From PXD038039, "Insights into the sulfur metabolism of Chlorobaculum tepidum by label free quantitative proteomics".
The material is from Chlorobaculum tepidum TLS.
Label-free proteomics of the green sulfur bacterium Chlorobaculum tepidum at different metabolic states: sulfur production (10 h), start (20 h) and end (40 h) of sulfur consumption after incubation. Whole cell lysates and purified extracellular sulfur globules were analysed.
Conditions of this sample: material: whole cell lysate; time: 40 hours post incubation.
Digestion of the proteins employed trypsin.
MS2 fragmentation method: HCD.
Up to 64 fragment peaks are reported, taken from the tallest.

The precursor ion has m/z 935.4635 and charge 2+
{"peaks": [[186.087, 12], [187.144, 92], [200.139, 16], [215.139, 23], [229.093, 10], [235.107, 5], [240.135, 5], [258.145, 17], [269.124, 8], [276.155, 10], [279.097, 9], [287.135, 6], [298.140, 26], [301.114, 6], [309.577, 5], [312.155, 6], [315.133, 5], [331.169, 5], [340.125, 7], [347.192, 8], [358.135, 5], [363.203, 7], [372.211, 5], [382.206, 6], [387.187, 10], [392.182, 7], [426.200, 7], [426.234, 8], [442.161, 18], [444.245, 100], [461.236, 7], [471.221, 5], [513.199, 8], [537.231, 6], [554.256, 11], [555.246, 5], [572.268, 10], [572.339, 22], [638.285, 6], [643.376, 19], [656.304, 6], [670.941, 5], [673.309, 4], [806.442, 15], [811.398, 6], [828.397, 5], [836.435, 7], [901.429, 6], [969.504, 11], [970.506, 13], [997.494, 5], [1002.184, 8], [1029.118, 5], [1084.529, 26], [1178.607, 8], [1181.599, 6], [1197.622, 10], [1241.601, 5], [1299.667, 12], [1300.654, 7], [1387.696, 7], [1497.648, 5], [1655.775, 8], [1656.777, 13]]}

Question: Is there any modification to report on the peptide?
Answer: No modifications to list.

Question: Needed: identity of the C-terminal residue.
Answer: Residue: lysine (K).

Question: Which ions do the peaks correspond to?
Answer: {"y(2)": 276.155, "y(3)": 347.192, "y(4)": 444.245, "y(5)": 572.339, "y(6)": 643.376, "y(7)": 806.442, "y(8)": 969.504, "y(9)": 1084.529, "y(10)": 1197.622, "y(15)": 1655.775, "y(15) 2+": 828.397, "b(2)": 215.139, "b(4)": 387.187, "b(6)": 572.268, "b(7)": 673.309, "b(9)": 901.429, "y(2)-H2O": 258.145, "y(4)-H2O": 426.234, "b(5)-H2O": 426.200, "b(6)-H2O": 554.256, "b(6)-NH3": 555.246, "a(2)": 187.144, "int GQ": 186.087, "int AK": 200.139, "int YA": 235.107, "int GQT-H2O": 269.124, "int DY": 279.097, "int GQT": 287.135, "int PAE": 298.140, "int DGQ": 301.114, "int GDGQ": 358.135, "int YAK": 363.203, "int IDY": 392.182, "int DYY": 442.161, "int DYYA": 513.199, "y(15) M+1": 1656.777}

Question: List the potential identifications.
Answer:
- TLGDGQTIDYYAKPAEK 0.99

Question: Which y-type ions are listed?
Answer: y2, y3, y4, y5, y6, y7, y8, y9, y10 and y15.